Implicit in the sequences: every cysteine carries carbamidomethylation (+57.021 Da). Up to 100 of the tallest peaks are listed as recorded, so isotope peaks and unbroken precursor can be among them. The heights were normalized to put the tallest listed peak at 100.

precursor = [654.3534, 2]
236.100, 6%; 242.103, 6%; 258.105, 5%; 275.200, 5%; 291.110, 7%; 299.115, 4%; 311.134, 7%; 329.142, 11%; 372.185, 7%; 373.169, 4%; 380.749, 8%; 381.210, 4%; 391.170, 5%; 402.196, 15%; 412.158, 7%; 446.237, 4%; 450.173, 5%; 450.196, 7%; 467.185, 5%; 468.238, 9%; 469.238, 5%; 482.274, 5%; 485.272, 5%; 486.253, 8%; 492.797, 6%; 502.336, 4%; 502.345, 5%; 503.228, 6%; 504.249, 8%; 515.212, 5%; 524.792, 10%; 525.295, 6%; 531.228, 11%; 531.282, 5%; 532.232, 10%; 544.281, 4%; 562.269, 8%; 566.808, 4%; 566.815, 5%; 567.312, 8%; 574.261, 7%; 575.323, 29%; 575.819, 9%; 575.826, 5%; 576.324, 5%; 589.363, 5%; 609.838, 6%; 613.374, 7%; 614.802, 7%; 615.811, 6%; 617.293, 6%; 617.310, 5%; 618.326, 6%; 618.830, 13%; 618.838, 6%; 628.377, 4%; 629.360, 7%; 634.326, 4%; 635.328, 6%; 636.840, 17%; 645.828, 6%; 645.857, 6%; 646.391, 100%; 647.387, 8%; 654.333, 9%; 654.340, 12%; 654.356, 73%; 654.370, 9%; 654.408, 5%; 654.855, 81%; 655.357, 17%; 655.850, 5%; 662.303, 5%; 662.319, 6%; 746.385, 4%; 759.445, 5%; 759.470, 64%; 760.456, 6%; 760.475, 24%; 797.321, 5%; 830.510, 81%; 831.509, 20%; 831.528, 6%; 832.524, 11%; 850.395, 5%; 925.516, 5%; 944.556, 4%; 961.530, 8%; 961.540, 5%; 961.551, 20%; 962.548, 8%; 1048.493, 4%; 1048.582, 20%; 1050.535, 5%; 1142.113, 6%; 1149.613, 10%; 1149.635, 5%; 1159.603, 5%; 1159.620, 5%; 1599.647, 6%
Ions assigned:
  646.39 y(6)
  654.86 parent++ M+1
  830.51 y(8)
  654.36 parent++
  759.47 y(7)
  575.32 y(11)++
  760.48 y(7) M+1
  1048.58 y(10)
  831.51 y(8) M+1
  961.55 y(9)
  655.36 parent++ M+2
  531.23 b(6)-H2O
  329.14 b(4)-H2O
  524.79 y(10)++
  962.55 y(9) M+1
  629.36 y(6)-NH3
  618.84 y(12)++
  609.84 y(12)-H2O++
  662.32 b(7)
  645.83 parent-NH3++
  525.30 y(10)++ M+1
  575.83 y(11)++ M+1
  1149.64 y(11)
  576.32 y(11)++ M+2
  589.36 y(5)
  566.81 y(11)-NH3++
  634.33 a(7)
  628.38 y(6)-H2O
  502.34 y(4)
Assignment: ASTSMAIGSNIKK 99%
Modifications: none | Molecular formula: C54H98N16O19S | Monoisotopic mass: 1306.6915 Da | Mass error: +0.6 ppm | Bonds covered: 9 of 12 | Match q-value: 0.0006 | Protein: Crotonobetainyl-CoA reductase (NEF87_001191, A0ABY6HN16) | Species: Candidatus Lokiarchaeum | Precursor neutral mass: 1306.692 Da | Order not fixed by the main ion series: N10-K13

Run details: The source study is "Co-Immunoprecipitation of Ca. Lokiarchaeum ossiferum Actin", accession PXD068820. In terms of species, the sample is from Candidatus Lokiarchaeum ossiferum. Digestion enzyme: trypsin. Measurements were performed with timsTOF HT as the instrument.